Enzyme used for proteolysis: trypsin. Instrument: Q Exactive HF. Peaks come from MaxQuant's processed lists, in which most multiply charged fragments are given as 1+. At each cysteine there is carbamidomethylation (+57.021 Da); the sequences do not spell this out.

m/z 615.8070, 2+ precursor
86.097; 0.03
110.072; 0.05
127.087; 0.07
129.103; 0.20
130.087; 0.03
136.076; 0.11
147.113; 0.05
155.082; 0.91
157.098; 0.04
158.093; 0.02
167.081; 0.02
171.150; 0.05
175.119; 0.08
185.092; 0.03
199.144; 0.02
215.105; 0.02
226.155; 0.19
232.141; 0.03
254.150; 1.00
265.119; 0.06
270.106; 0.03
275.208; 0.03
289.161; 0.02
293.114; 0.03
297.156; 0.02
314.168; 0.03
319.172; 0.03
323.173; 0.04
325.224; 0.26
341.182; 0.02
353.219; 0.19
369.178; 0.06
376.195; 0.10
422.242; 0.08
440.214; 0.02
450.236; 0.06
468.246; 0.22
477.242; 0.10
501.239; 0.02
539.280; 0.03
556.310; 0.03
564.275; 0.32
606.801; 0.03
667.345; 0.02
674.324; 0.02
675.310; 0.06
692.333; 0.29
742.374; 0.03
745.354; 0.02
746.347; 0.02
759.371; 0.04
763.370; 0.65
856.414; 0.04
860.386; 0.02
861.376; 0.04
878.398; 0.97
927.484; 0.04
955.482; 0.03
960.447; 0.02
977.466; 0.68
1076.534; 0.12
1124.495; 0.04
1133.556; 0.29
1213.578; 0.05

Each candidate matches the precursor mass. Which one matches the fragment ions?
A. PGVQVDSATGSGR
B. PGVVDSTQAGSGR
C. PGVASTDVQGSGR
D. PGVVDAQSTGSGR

Option D. Count of matched b and y ions: 10 for A, 13 for B, 9 for C and 18 for D.

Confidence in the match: 99%
Identified fragments:
254.150	b3
878.398	y9
155.082	b2
977.466	y10
763.370	y8
564.275	y6
1133.556	y12
692.333	y7
325.224	a4
468.246	b5
129.103	GV-28 internal
353.219	b4
226.155	a3
1076.534	y11
477.242	y5
376.195	y4
175.119	y1
127.087	a2
675.310	y7-17
450.236	b5-18
171.150	VV-28 internal
157.098	GV internal
861.376	y9-17
606.801	precursor-18(2+)
232.141	y2
539.280	b6
319.172	y3
674.324	y7-18
667.345	b7
215.105	VD internal
860.386	y9-18
199.144	VV internal
158.093	y1-17
960.447	y10-17
746.347	y8-17
745.354	y8-18